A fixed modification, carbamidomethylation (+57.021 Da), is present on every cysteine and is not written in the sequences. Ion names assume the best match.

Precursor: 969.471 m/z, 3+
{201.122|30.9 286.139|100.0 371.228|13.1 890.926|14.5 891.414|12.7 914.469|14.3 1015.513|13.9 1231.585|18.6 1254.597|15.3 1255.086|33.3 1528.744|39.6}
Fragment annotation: 201.122 [int(SI)] | 286.139 [b3] | 890.926 [y16(2+)] | 914.469 [y8] | 1015.513 [y9] | 1231.585 [y11] | 1254.597 [y23(2+)] | 1528.744 [y14]
Match: VADIGEDDIVVHDPSITDTSYAFALSR
P(correct): 90%
Modifications: none
Molecular formula: C127H196N32O46
Calculated mass: 2905.3981 Da
Share of listed intensity explained: 81%
Bonds covered: 7 of 26
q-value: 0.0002
Protein: 2-oxoglutarate ferredoxin oxidoreductase subunit beta (RAM_02770, A0A9R0NR44)
Protein positions: 274-300
Organism: Amycolatopsis mediterranei
Order not shown by the fragments: V1-D3, G5-V11, H12-D13, P14-I16, T17-D18, S20-R27

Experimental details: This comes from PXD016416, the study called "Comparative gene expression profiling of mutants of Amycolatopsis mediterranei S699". The sample is from Amycolatopsis mediterranei S699. The sample: material: cells. Digestion protease: trypsin. Mass spectrometer used: Q Exactive.